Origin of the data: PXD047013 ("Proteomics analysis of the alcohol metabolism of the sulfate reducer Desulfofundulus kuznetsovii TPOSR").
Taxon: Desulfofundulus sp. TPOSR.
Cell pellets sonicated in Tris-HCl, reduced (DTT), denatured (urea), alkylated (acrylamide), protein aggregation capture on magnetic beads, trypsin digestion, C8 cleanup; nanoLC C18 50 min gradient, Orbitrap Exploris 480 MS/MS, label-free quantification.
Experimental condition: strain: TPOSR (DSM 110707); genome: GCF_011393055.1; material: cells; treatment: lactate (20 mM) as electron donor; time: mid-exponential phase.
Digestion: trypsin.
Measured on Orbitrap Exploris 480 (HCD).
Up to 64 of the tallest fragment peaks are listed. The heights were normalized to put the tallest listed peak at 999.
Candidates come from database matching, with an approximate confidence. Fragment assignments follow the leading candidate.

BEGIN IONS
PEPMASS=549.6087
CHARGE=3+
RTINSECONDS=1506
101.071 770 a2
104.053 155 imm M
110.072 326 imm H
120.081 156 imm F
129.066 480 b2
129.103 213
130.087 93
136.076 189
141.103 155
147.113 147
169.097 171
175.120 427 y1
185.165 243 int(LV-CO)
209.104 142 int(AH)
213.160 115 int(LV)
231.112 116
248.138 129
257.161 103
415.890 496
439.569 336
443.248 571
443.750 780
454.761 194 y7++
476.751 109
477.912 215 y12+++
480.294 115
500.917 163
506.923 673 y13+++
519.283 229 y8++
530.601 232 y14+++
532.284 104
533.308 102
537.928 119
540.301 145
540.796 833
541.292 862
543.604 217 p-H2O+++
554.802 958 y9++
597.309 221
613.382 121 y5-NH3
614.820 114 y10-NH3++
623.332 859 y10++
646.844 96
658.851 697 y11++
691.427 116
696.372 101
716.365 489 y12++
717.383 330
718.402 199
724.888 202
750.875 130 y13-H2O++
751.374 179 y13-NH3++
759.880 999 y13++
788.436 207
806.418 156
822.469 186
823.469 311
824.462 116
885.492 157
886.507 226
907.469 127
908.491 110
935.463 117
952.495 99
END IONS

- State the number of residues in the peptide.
  It has 15 residues.

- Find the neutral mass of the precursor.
  Take the m/z, subtract 1.00728, multiply what remains by 3, and you get 1645.804 Da.

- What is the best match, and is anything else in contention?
  GASDAHAEFMSLVRR
Confidence in the match: firm, 99%